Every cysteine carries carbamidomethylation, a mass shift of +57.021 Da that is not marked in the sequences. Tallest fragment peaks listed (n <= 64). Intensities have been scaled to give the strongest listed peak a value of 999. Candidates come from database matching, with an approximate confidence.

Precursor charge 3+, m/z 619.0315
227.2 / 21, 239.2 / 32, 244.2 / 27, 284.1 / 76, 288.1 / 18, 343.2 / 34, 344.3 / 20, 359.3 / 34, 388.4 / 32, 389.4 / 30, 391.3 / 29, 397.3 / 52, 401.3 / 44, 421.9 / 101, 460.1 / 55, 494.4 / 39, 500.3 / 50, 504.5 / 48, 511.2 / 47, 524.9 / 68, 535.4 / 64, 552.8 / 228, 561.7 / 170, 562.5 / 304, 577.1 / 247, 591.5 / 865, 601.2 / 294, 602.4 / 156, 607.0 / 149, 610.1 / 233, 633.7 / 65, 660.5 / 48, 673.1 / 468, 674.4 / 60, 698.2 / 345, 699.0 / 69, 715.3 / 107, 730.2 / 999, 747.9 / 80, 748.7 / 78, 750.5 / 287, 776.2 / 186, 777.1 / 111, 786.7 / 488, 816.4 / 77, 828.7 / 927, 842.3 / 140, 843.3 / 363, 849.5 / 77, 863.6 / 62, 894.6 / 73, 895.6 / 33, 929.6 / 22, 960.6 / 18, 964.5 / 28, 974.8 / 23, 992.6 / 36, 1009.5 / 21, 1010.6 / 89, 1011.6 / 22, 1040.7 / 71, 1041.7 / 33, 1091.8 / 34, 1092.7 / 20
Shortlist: {"AVLLNYPTNPTGVVLKR": 0.90}
Formula: C85H143N23O23 | Mass error: -0.0 ppm | Backbone bonds with an ion: 5 of 16 | Precursor neutral mass: 1854.073 Da | Stretches of unproven order: A1-V2, P7-R17
Ions assigned:
284.1 → b3
397.3 → b4
511.2 → b5
562.5 → y15 3+
591.5 → y11 2+
673.1 → y12 2+
674.4 → b6
730.2 → y13 2+
786.7 → y14 2+
843.3 → y15 2+

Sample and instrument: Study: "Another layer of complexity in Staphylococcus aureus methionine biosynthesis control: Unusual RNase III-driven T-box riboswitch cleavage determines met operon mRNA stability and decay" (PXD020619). The sample under study is from Staphylococcus aureus subsp. aureus str. Newman. Sample conditions: strain: Newman; material: cells; medium: chemically defined medium without methionine; treatment: methionine addition after methionine deprivation; dose: 10 mM methionine. Digested with trypsin. Expect fragment mass errors of up to 0.5 m/z.